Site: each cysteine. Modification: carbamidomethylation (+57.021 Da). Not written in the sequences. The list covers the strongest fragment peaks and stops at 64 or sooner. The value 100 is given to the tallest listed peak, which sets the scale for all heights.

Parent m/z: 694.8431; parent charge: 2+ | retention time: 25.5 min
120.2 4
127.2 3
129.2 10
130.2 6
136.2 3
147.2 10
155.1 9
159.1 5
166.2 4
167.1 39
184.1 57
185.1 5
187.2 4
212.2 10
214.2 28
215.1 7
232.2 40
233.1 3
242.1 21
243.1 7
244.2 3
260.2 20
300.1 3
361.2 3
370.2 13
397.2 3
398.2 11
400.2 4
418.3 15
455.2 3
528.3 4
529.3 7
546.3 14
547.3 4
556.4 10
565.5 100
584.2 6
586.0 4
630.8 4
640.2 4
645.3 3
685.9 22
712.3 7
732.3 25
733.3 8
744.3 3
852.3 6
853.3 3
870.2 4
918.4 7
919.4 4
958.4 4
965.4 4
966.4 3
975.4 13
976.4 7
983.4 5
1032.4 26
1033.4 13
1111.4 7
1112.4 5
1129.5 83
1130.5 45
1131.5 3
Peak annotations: 129.2 y1-H2O, 147.2 y1, 159.1 W immonium, 232.2 a2, 242.1 b2-H2O or y2-H2O, 260.2 y2 or b2, 361.2 y3, 397.2 b4-NH3, 400.2 y4-H2O, 418.3 y4, 528.3 y5-H2O, 529.3 y5-NH3, 546.3 y5, 547.3 y5 M+1, 556.4 y10-H2O²⁺, 565.5 y10²⁺, 630.8 y11²⁺, 640.2 b6-NH3, 685.9 p-H2O²⁺, 732.3 y6, 733.3 y6 M+1, 918.4 y7, 919.4 y7 M+1, 958.4 y8-NH3, 975.4 y8, 976.4 y8 M+1, 1032.4 y9, 1033.4 y9 M+1, 1129.5 y10 or b10
Possible peptides: {"QMPGGWWQGTLK": "almost certain, 99%"}
Modified residues: none | Formula: C64H93N17O16S | Theoretical neutral mass: 1387.6707 Da | Mass error: +0.7 ppm | Matched intensity: 60% | Cleavages seen: 10 of 11 | Protein match: CIN85 and CD2AP related, isoform J (cindr, A0A0B4KI34) | Protein's organism: Drosophila melanogaster | Order taken from the database: T10-L11

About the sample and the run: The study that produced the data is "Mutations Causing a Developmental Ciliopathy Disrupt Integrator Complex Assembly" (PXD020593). The study's record names Drosophila melanogaster and Homo sapiens. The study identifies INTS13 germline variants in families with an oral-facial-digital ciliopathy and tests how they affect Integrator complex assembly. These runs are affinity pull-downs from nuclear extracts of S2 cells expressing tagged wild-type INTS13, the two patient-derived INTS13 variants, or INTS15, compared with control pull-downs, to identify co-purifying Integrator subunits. Recorded for this sample: strain: S2. The digestion used trypsin. The mass spectrometer used for acquisition was Orbitrap Fusion. Fragment m/z values are accurate only to about 0.5.